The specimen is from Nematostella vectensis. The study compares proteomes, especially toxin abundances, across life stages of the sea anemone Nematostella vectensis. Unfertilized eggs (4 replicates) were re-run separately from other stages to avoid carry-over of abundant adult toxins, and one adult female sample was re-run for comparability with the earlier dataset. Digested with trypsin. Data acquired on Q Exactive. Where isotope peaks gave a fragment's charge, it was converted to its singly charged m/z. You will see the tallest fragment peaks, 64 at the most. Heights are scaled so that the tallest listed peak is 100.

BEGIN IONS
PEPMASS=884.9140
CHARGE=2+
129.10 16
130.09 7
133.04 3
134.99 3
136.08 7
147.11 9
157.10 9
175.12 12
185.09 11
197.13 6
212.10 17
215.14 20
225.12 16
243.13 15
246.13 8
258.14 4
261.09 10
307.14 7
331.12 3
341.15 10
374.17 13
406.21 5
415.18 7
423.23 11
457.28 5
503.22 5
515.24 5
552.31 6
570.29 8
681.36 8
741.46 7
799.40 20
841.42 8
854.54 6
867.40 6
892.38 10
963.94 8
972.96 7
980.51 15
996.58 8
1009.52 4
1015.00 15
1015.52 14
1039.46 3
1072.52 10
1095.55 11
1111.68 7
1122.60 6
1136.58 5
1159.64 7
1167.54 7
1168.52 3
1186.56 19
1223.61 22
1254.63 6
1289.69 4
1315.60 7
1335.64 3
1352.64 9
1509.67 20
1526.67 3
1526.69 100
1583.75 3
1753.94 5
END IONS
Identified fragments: 147.11 (y1), 423.23 (y3), 570.29 (y4), 799.40 (y6), 1072.52 (y8), 1186.56 (y9), 1315.60 (y10), 1526.69 (y12), 243.13 (b2), 129.10 (y1-H2O), 130.09 (y1-NH3), 258.14 (y2-H2O), 1168.52 (y9-H2O), 1509.67 (y12-NH3), 225.12 (b2-H2O), 215.14 (a2), 212.10 (internal PN), 341.15 (internal PNE), 133.04 (C(cam) immonium)
Match: EIPNENC(+57.02)ITQFFEK 99%
Chemical formula: C78H117N19O26S
Intensity explained: 48%
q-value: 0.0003
Species: Nematostella vectensis